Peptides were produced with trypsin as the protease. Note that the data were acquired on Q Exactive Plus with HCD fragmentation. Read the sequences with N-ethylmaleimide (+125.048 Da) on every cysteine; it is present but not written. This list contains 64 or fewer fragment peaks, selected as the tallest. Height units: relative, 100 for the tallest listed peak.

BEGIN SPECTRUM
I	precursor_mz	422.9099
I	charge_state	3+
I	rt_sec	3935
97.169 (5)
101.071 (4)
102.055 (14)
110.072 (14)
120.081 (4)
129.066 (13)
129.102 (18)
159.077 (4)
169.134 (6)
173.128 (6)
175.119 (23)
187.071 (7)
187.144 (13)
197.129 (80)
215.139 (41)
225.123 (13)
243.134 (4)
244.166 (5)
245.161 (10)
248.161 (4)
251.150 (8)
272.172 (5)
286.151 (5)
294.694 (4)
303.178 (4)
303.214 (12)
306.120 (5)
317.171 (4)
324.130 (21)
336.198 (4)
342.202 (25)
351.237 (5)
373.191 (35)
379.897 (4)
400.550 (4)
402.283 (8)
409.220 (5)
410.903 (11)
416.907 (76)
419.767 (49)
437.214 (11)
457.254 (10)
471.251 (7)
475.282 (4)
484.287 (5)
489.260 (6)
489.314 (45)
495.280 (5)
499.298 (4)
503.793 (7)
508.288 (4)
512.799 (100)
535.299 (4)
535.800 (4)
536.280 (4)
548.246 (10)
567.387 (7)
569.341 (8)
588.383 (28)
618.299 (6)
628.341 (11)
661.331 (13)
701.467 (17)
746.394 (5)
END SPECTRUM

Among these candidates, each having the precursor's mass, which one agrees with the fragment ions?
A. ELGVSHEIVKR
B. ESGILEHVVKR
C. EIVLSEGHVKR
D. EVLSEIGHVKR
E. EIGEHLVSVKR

Answer: E

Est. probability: 0.99
Peaks accounted for:
  102.055 a1+
  110.072 imm(H)
  159.077 internal GE-CO
  175.119 y1+
  187.071 internal GE
  215.139 a2+
  225.123 b2-H2O+
  243.134 b2+
  245.161 y4++
  251.150 internal HL
  294.694 y5++
  303.214 y2+
  306.120 internal GEH-H2O
  324.130 internal GEH
  342.202 y9+++
  351.237 y6++
  379.897 y10+++
  402.283 y3+
  416.907 precursor-H2O+++
  419.767 y7++
  437.214 internal IGEH
  475.282 y8-H2O++
  484.287 y8++
  489.314 y4+
  503.793 y9-H2O++
  512.799 y9++
  548.246 b5-H2O+
  569.341 y10++
  588.383 y5+
  661.331 b6-H2O+
  701.467 y6+